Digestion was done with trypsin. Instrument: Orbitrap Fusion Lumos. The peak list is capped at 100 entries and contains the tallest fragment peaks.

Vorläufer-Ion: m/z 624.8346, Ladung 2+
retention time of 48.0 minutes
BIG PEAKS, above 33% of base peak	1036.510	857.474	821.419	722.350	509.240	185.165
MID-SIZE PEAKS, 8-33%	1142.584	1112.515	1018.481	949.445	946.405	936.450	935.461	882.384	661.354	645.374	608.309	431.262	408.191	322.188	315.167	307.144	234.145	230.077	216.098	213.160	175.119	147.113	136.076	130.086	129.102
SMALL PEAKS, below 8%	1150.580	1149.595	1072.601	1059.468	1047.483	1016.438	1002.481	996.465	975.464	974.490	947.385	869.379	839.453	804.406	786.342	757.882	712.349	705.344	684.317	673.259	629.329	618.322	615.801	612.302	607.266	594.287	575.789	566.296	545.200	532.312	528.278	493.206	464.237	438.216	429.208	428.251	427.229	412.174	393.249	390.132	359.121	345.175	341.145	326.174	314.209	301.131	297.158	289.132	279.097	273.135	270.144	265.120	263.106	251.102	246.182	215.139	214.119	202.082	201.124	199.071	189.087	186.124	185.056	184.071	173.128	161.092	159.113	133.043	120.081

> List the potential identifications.
VITNVNVTTC[+57.0215]K (confident, 99%)

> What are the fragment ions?
129.102  y1-H2O
130.086  y1-NH3
133.043  immonium C(cam)
147.113  y1
173.128  int VT-CO
185.165  a2
186.124  int NV-CO
201.124  int VT
213.160  b2
214.119  int NV
215.139  int IT
216.098  int TN
289.132  y2-H2O
297.158  int TNV-H2O
307.144  y2
314.209  b3
315.167  int TNV
408.191  y3
427.229  int NVNV
428.251  b4
429.208  int TNVN
509.240  y4
566.296  y10-H2O++
608.309  y5
722.350  y6
821.419  y7
935.461  y8
1036.510  y9
1149.595  y10

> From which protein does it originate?
Alpha-carbonic anhydrase domain-containing protein (g.42336, A0A1B6GVU7, Cuerna arida), residues 380 to 390.

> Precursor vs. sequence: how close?
The deviation from the calculated m/z of 624.8345 is +0.2 ppm.

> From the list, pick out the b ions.
b2, b3 and b4.